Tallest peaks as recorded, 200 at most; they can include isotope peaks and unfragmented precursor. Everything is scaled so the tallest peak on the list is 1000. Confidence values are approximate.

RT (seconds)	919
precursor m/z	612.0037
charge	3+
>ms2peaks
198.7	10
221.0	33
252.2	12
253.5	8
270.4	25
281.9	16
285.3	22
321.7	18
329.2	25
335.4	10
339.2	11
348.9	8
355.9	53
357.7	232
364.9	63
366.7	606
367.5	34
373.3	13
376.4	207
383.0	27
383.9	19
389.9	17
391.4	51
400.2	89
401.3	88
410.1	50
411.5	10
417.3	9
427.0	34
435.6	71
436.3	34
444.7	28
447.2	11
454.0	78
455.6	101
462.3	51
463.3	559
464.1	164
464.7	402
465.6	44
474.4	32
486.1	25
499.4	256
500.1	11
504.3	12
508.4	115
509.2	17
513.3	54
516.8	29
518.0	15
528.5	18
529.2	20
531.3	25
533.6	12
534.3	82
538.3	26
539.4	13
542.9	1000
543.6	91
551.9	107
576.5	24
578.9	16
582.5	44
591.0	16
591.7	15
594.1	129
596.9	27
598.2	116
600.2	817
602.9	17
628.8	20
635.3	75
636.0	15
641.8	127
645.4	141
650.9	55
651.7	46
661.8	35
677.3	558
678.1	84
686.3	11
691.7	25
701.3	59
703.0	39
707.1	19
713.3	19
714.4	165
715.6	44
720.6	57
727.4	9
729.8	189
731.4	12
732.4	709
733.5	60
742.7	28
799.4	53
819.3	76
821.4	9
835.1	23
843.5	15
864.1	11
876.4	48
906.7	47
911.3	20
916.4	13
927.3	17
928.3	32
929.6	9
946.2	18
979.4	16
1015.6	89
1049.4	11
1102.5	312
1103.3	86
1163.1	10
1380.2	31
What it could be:
#1 [TMT6plex]-SPVQSAESSPTASK[TMT6plex] (99%)
Formula: C72[13C]8H134N18[15N]2O28 | Calculated monoisotopic mass: 1832.9886 Da | Precursor mass error: +0.4 ppm | Intensity explained: 70% | Bonds covered: 9 of 13 | Protein's organism: Mus musculus | Measured neutral mass: 1832.989 Da | Residues whose order the peaks leave open: S1-V3, Q4-A6
Peak assignments:
ion	m/z
y5++	366.7
y1	376.4
b6++	400.2
y7++	454.0
y2	463.3
y2 M+1	464.1
b7++	464.7
b8-H2O++	499.4
b8++	508.4
b3	513.3
y3	534.3
b9-H2O++	542.9
b9++	551.9
b10++	600.2
y4	635.3
b11-H2O++ or b4	641.8
b11++	650.9
b12-H2O++	677.3
y5-H2O	714.4
b13++	729.8
y5	732.4
y5 M+1	733.5
b6	799.4
y7	906.7
b8	1015.6
b9	1102.5
b9 M+1	1103.3

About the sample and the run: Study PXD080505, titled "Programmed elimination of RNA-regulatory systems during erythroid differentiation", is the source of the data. The study covers Homo sapiens and Mus musculus. Sorted reticulocytes lysed in urea, reduced/alkylated, chloroform-methanol precipitated, Trypsin/LysC digested, TMT labeled, pooled, basic pH reversed-phase fractionated (12 fractions), nanoLC on Accucore C18, Orbitrap Lumos/Ascend with FAIMS in SPS-MS3 mode. Experimental condition: material: sorted blood reticulocytes; method: TMT multiplexed, SPS-MS3 with FAIMS; fraction: BPRP fraction 01. Proteins were proteolysed with trypsin. Spectra were acquired by CID fragmentation. The fragment scans are low resolution (about ±0.5 m/z).